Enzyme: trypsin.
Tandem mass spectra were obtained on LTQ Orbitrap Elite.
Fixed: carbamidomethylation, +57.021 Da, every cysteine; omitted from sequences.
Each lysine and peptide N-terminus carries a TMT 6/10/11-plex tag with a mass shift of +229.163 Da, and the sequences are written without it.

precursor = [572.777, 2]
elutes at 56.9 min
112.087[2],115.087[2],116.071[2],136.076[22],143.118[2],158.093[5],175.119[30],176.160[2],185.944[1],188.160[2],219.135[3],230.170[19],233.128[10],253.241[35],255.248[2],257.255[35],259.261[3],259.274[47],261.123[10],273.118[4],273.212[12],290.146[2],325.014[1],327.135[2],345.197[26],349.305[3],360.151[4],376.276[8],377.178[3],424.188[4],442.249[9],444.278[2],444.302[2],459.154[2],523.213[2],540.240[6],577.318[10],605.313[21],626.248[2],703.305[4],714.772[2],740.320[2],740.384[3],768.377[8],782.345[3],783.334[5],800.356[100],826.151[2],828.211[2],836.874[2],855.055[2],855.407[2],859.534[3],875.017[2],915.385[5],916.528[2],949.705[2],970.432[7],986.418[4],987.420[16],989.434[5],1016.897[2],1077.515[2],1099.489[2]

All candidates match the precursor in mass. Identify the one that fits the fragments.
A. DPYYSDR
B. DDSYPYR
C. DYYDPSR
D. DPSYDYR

Answer: A

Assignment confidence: confident, 99%
Interpreted peaks: 175.12: y(1), 290.15: y(2), 377.18: y(3), 540.24: y(4), 703.31: y(5), 800.36: y(6), 345.20: b(1), 442.25: b(2), 605.31: b(3), 768.38: b(4), 855.41: b(5), 970.43: b(6), 158.09: y(1)-NH3, 273.12: y(2)-NH3, 360.15: y(3)-NH3, 523.21: y(4)-NH3, 782.35: y(6)-H2O, 783.33: y(6)-NH3, 577.32: a(3), 740.38: a(4), 233.13: int PY-CO, 261.12: int PY, 327.14: int YY, 424.19: int PYY, 626.25: int PYYSD, 112.09: R-NH3 immonium, 136.08: Y immonium, 230.17: cleaved tag